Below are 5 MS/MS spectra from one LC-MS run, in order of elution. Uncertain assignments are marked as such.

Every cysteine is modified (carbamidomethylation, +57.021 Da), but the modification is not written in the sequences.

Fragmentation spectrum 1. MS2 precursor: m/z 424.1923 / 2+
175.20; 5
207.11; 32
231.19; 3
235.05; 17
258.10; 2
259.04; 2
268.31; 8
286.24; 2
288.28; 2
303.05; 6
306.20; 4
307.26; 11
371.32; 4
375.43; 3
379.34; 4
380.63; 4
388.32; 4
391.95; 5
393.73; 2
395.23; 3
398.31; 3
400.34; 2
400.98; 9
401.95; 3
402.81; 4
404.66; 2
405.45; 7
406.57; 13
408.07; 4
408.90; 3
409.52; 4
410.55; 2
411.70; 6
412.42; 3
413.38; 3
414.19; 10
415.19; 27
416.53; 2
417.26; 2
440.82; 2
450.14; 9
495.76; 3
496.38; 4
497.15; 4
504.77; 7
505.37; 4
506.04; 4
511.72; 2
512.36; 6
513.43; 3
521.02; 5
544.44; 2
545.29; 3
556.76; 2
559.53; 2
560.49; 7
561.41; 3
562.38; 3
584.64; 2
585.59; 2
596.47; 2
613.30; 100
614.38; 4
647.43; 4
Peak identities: none made
Top candidate: no peptide assigned

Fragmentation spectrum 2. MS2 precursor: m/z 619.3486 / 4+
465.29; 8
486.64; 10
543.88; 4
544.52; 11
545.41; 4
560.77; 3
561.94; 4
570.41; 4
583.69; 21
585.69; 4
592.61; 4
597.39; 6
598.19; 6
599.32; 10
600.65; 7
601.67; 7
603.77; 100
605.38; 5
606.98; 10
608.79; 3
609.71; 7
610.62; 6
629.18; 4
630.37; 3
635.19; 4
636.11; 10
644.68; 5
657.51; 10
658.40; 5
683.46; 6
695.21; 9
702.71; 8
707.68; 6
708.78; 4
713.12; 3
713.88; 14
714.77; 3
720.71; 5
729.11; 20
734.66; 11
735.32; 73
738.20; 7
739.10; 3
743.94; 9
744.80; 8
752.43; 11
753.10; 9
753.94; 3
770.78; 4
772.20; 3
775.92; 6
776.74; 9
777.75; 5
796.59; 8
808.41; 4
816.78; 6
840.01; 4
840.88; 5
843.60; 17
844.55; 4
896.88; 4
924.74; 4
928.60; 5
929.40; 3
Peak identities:
ion	m/z
y9++	486.64
y5	544.52
y5 13C	545.41
b6	570.41
b17+++	606.98
y17+++	636.11
y6	657.51
y6 13C	658.40
b7	683.46
b13++	695.21
b14++	752.43
b8	796.59
y8	843.60
y8 13C	844.55
b9	924.74
Top candidate: SGKPAELLKM[Oxidation]FGIDKDAIVQAVK (secure)

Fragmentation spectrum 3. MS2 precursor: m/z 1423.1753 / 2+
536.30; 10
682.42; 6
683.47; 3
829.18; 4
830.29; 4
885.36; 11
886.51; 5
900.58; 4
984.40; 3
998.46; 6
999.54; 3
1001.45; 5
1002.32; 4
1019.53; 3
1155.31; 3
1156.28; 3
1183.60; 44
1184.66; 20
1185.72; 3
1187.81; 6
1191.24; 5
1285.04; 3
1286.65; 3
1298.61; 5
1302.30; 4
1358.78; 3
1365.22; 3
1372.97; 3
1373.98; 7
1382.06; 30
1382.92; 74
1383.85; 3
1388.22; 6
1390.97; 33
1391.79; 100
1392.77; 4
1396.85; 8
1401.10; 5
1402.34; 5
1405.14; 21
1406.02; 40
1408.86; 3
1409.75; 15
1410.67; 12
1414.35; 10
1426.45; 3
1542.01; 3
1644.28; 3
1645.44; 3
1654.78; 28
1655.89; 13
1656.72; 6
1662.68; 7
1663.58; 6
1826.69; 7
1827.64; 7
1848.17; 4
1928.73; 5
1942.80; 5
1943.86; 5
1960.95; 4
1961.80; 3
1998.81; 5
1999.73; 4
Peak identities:
ion	m/z
y4	536.30
b6-H2O	682.42
b6-H2O 13C	683.47
y7	885.36
y7 13C	886.51
y8	998.46
y8 13C	999.54
b9-H2O	1001.45
b9	1019.53
y10	1183.60
y10 13C	1184.66
b12-H2O	1286.65
y11	1298.61
y23++	1302.30
y24++	1358.78
y12-NH3	1409.75
y12-NH3 13C	1410.67
precursor-H2O++	1414.35
y14	1654.78
y14 13C	1655.89
b15	1662.68
b15 13C	1663.58
b18-H2O	1942.80
b18	1960.95
b18 13C	1961.80
Top candidate: EITENLM[Oxidation]ATGDLDQDGKISFDEFIK (secure)

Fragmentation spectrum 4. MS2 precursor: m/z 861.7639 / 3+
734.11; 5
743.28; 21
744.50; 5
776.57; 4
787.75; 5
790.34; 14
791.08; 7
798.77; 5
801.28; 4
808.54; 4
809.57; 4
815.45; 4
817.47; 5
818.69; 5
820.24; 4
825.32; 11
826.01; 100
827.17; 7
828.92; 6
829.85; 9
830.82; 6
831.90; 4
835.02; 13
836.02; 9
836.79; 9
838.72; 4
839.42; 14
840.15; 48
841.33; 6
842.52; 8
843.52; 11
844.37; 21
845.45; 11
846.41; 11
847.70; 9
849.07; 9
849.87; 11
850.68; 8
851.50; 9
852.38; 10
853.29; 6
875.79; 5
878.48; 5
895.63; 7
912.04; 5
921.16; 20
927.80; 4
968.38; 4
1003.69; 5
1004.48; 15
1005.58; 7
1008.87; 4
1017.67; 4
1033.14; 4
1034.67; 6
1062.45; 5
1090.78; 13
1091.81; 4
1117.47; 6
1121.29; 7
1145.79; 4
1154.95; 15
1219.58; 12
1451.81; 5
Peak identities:
ion	m/z
y6	743.28
b13++	790.34
y7	844.37
y7 13C	845.45
b15++	921.16
y8	1004.48
y8 13C	1005.58
b18++	1090.78
y9	1117.47
b19++	1154.95
b20++	1219.58
Top candidate: DVKFPLM[Oxidation]LDVYELCTPELQEK (probable)

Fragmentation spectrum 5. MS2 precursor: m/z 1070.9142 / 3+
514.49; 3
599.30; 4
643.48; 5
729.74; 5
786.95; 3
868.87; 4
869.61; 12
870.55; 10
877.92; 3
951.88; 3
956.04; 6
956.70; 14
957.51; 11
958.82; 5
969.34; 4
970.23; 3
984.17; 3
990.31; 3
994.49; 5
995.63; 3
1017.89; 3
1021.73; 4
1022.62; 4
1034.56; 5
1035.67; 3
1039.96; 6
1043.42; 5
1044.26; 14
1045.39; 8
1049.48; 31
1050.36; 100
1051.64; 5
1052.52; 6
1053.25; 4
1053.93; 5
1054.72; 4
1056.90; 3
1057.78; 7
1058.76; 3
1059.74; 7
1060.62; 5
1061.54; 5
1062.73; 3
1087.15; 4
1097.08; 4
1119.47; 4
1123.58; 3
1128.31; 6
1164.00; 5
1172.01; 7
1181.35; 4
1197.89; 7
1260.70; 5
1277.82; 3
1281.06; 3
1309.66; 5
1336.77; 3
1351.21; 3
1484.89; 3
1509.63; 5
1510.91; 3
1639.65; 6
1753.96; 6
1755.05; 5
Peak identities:
ion	m/z
y4	514.49
y5	643.48
y7	869.61
y16++	951.88
y8	956.70
y18++	1044.26
y9-H2O	1051.64
b20++	1128.31
y10	1197.89
b12	1309.66
b16	1753.96
b16 13C	1755.05
Top candidate: NEALIALLREGESLEDLM[Oxidation]KLSPEELLLR (probable)

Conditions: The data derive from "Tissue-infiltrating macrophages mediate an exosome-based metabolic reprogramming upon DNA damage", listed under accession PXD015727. Sample from Mus musculus. The sample: run type: fraction series; material: bone marrow-derived macrophage conditioned medium; medium: serum-free medium; time: 24 hours culture; extract: SDS-PAGE gel slices, in-gel trypsin digest. Proteolysis: trypsin. Source instrument: LTQ Orbitrap. Fragment m/z values are accurate only to about 0.5.